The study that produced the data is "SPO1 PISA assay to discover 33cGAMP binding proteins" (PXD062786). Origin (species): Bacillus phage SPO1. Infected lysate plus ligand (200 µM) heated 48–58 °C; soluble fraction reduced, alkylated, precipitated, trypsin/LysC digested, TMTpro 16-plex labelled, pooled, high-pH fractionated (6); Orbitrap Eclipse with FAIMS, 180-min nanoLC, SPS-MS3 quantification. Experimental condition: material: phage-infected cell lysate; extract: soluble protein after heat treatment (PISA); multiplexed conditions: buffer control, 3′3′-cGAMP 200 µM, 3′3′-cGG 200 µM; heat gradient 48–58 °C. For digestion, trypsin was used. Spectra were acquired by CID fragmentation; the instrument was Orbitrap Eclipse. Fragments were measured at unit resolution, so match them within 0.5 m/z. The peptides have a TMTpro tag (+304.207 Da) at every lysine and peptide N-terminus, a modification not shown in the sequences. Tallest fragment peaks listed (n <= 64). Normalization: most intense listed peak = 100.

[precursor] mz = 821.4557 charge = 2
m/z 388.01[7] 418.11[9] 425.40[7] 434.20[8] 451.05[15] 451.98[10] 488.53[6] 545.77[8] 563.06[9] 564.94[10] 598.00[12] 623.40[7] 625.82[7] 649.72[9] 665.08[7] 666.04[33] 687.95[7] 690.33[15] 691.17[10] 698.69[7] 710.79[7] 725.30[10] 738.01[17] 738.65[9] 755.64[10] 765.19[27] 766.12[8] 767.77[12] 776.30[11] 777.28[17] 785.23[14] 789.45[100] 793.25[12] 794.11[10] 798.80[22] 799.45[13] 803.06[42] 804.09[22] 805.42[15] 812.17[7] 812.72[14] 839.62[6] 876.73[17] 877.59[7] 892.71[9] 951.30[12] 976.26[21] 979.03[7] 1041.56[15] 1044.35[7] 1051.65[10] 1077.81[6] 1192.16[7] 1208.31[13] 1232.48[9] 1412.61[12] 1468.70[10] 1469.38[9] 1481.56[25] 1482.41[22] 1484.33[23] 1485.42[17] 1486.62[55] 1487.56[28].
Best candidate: EEQWVTNK
ID confidence: 99%
Also possible: none in contention
Formula: C61[13C]14H118N14[15N]4O22
Precursor mass error: -3.1 ppm
Bonds covered: 6 of 7
Measured neutral mass: 1640.897 Da
Order taken from the database: T6-N7
Annotation:
- y1, 451.05
- b2, 563.06
- y3, 666.04
- y4, 765.19
- y4 13C, 766.12
- precursor-H2O++, 812.17
- y5, 951.30
- b5, 976.26
- y7, 1208.31